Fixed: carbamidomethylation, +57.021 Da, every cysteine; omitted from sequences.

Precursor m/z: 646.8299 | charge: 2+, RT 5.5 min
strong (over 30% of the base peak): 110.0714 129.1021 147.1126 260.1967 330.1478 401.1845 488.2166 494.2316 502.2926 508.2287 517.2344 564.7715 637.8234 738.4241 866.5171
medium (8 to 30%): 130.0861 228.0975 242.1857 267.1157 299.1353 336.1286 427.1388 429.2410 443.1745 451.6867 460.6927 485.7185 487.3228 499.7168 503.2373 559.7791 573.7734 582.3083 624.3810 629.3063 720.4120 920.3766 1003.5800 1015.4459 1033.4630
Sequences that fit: {"ECHKNHNILK": "99%"}
PTMs: only the fixed ones
Elemental formula: C54H89N19O16S
Monoisotopic mass: 1291.6455 Da
Precursor error: -0.2 ppm
Share of listed intensity explained: 65%
Bonds covered: 9 of 9
Protein match: COX assembly mitochondrial protein 2 homolog (CMC2, Q9NRP2)
Peak annotations: [(637.8234, "precursor-H2O++"), (508.2287, "b8-H2O++"), (260.1967, "y2"), (517.2344, "b8++"), (502.2926, "y8++"), (147.1126, "y1"), (129.1021, "y1-H2O"), (866.5171, "y7"), (738.4241, "y6"), (110.0714, "imm H"), (564.7715, "b9-H2O++"), (451.6867, "b7-H2O++"), (460.6927, "b7++"), (573.7734, "b9++"), (1003.5800, "y8"), (1033.4630, "b8"), (130.0861, "y1-NH3"), (582.3083, "y9++"), (427.1388, "b3"), (1015.4459, "b8-H2O"), (487.3228, "y4"), (624.3810, "y5"), (242.1857, "y2-H2O"), (920.3766, "b7")]

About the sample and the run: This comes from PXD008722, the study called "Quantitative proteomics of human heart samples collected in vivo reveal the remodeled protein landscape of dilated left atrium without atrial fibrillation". Source species: Homo sapiens. Cleaved with trypsin. The mass spectrometer used was Q Exactive, with HCD as the fragmentation method.